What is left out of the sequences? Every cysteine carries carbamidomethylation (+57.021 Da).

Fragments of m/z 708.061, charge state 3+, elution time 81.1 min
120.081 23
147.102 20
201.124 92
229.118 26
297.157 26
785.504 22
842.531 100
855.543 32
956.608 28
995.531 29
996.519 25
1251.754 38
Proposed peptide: DIEESPISPAQLGAIIDLIK (confidence 0.60)
Measured neutral mass: 2121.161 Da
Marked peaks:
mz,ion
201.124,a2
229.118,b2
297.157,internal-PAQ
785.504,y7
842.531,y8
1251.754,y12

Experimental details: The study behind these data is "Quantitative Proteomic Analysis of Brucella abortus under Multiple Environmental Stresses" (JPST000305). The material is from Brucella abortus. The sample: strain: 104-M; material: cells. For digestion, trypsin was used. The mass spectrometer was Q Exactive.